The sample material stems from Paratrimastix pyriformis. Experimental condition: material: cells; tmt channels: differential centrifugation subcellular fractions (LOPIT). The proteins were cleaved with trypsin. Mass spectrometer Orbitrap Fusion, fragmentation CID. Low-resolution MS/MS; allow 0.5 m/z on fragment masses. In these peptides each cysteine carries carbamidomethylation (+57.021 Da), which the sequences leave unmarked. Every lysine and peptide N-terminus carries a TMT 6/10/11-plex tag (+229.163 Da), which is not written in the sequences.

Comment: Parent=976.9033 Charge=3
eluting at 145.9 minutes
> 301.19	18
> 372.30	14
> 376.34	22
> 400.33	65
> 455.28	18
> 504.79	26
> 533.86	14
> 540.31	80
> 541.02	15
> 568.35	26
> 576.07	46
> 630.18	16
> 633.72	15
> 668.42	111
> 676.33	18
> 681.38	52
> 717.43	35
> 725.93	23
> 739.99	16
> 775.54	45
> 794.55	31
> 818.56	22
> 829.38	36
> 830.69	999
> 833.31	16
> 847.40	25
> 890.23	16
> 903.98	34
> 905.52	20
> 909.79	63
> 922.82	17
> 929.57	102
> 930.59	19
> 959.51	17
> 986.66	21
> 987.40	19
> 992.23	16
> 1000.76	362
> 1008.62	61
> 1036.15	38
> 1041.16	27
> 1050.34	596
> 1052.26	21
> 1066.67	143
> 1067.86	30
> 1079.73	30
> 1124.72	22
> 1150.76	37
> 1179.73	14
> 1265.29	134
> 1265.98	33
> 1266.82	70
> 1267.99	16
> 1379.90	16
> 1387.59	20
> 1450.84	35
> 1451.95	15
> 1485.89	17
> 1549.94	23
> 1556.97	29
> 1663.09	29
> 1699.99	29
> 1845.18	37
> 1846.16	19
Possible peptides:
1. AVPAILDVAANADVISIHVPGGAATK (confidence 99%)
Mods: only the fixed ones; Molecular formula: C126[13C]8H224N32[15N]2O38; Bond coverage: 16 of 25; Source protein: Phosphoglycerate dehydrogenase (PAPYR_6384, A0ABQ8UHT1); Location: 211-236; Taxon: Paratrimastix pyriformis; Neutral mass: 2927.688 Da; Order taken from the database: A1-V2, P3-A4, N11-D13, P20-T25
Assigned peaks: y1+ at 376.34, y7+ at 830.69, y8+ at 929.57, y9+ at 1066.67, y10+ at 1179.73, y11+ at 1266.82, y12+ at 1379.90, y21++ at 1124.72, y24++ at 1265.29, b2+ at 400.33, b4+ at 568.35, b6+ at 794.55, b7+ at 909.79, b8+ at 1008.62, b9+ at 1079.73, b10+ at 1150.76, b13+ at 1450.84, b13++ at 725.93, b14+ at 1549.94, b14++ at 775.54, b15+ at 1663.09, b18++ at 1000.76, b19++ at 1050.34, b17-H2O+ at 1845.18, b19-H2O++ at 1041.16, b12++ or y19-H2O+++ at 668.42, y8+ iso1 at 930.59, y9+ iso1 at 1067.86, y11+ iso1 at 1267.99, b13+ iso1 at 1451.95, b17-H2O+ iso1 at 1846.16